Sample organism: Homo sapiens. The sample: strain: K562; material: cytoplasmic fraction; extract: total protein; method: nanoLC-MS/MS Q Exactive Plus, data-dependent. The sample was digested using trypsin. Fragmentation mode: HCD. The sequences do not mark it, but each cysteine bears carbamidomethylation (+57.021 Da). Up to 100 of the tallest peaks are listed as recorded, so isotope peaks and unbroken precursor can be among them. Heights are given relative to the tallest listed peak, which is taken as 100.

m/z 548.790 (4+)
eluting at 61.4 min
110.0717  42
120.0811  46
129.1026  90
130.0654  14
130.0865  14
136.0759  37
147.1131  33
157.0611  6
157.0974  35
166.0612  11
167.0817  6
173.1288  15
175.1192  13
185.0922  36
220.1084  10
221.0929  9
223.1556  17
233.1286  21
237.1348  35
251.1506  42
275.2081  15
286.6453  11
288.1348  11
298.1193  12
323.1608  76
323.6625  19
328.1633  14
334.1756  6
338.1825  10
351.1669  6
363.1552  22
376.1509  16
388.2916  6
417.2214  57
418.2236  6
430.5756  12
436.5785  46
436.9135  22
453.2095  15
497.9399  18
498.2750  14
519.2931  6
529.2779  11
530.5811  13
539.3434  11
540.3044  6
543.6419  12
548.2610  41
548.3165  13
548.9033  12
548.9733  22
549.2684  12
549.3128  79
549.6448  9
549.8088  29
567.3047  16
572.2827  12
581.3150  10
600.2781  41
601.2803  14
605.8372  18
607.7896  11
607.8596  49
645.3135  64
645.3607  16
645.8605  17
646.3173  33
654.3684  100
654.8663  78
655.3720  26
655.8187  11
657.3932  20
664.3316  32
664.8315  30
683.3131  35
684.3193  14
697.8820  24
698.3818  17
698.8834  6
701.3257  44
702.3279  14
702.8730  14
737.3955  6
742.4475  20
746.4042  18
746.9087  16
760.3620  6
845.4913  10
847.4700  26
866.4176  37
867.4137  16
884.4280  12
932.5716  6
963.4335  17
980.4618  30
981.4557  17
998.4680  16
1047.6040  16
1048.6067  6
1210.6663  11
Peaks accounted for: 147.1131 [y1], 275.2081 [y2], 388.2916 [y3], 932.5716 [y8], 1047.6040 [y9], 1210.6663 [y10], 605.8372 [y10²⁺], 654.3684 [y11²⁺], 436.5785 [y11³⁺], 697.8820 [y12²⁺], 746.4042 [y13²⁺], 497.9399 [y13³⁺], 237.1348 [b2], 338.1825 [b3], 453.2095 [b4], 600.2781 [b5], 701.3257 [b6], 351.1669 [b6²⁺], 129.1026 [y1-H2O], 130.0865 [y1-NH3], 645.3607 [y11-H2O²⁺], 737.3955 [y13-H2O²⁺], 683.3131 [b6-H2O], 572.2827 [a5], 376.1509 [internal PYD], 110.0717 [immonium H], 120.0811 [immonium F], 136.0759 [immonium Y], 436.9135 [y11³⁺ M+1], 498.2750 [y13³⁺ M+1], 601.2803 [b5 M+1], 645.8605 [y11-H2O²⁺ M+1], 654.8663 [y11²⁺ M+1], 655.3720 [y11²⁺ M+2], 684.3193 [b6-H2O M+1], 698.3818 [y12²⁺ M+1], 698.8834 [y12²⁺ M+2], 702.3279 [b6 M+1], 746.9087 [y13²⁺ M+1], 1048.6067 [y9 M+1]
Candidate: VHTDFTPSPYDTDSLKIKK
Confidence: 60%
Alternative assignments: VHTDFTPSPYDTDSLKLKK 30%
These differ only by I and L, which have the same mass.
Observed mass: 2191.131 Da